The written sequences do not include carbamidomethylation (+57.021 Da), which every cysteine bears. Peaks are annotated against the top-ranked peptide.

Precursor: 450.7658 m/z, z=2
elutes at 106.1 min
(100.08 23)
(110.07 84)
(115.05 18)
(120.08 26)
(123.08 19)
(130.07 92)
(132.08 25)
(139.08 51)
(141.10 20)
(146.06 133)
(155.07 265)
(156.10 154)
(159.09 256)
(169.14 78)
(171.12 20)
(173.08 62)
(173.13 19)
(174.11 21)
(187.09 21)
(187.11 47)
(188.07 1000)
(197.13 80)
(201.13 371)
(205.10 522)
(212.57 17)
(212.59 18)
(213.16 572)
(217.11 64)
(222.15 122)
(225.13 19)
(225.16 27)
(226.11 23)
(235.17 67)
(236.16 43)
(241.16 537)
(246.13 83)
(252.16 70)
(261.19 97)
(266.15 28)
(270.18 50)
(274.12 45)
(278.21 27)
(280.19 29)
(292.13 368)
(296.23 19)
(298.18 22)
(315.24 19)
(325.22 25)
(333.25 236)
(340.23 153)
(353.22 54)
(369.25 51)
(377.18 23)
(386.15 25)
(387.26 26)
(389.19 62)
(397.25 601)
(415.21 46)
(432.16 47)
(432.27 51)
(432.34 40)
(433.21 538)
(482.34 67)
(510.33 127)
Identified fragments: 397.25 b4 | 213.16 a2 | 241.16 b2 | 205.10 y1 | 292.13 y2 | 159.09 imm(W) | 340.23 b3 | 510.33 b5 | 482.34 a5 | 270.18 internal LVG | 187.11 internal VS | 274.12 y2-H2O | 100.08 a1 | 187.09 y1-H2O | 171.12 internal GI
Ranked matches:
  [+26.0157]-TLVGIVSW: 90%
Theoretical neutral mass: 899.5117 Da
Backbone bonds with an ion: 6 of 7
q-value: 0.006
Order not shown by the fragments: T1-L2

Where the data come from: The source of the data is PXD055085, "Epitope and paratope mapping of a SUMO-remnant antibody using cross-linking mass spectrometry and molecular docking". Organism(s): Oryctolagus sp. 'Rabbit_OD'. For digestion, chymotrypsin was used.